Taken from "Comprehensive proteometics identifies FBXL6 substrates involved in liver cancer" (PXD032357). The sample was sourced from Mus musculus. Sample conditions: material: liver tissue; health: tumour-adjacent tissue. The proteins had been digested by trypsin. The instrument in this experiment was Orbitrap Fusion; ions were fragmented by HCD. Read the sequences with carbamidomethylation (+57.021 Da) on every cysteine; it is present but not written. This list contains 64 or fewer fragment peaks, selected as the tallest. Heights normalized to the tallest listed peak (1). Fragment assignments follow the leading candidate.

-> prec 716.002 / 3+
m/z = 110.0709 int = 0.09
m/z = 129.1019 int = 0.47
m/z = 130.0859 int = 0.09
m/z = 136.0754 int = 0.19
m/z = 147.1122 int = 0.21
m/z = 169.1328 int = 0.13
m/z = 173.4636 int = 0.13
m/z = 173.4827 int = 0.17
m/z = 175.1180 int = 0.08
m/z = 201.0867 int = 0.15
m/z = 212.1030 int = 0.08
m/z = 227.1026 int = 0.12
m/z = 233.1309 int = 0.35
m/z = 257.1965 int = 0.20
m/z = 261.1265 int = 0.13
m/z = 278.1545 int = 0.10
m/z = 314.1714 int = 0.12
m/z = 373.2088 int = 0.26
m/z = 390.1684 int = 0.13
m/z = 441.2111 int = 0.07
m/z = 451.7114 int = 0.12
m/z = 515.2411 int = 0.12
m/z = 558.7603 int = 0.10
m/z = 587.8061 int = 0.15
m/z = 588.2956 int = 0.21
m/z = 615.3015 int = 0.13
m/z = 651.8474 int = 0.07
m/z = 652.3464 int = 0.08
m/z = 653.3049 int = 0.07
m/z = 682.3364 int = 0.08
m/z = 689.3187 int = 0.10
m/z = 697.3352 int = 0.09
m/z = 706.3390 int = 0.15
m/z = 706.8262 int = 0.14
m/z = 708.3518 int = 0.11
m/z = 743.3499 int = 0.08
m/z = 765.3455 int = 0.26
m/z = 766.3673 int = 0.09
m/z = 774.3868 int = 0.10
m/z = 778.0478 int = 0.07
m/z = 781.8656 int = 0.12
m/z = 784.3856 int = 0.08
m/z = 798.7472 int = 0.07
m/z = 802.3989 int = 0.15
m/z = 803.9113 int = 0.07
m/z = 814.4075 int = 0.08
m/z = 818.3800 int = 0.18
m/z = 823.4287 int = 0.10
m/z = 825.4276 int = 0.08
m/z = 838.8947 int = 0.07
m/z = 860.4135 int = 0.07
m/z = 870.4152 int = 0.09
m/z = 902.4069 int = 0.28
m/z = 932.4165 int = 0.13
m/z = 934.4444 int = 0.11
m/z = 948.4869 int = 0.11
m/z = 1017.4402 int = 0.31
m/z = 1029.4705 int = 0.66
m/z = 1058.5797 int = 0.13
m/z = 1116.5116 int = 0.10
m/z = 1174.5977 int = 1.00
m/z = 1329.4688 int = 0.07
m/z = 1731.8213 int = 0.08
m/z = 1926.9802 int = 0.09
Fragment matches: 147.1122 = y1, 278.1545 = y2, 441.2111 = y3, 588.2956 = y4, 818.3800 = y6, 932.4165 = y7, 1029.4705 = y8, 515.2411 = y8^2+, 814.4075 = y11^2+, 261.1265 = b2, 390.1684 = b3, 129.1019 = y1-H2O, 130.0859 = y1-NH3, 870.4152 = y12-NH3^2+, 934.4444 = y13-H2O^2+, 743.3499 = b5-H2O, 706.3390 = b10-H2O^2+, 706.8262 = b10-NH3^2+, 233.1309 = a2, 136.0754 = Y immonium
Peptide call: M(+15.99)LEEK(+114.04)K(+114.04)NPNTEFYMK (fairly high)
Mods: oxidation on M1, a diglycine remnant of ubiquitin on K5 and a diglycine remnant of ubiquitin on K6 | Share of listed intensity explained: 38% | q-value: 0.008 | Measured neutral mass: 2144.984 Da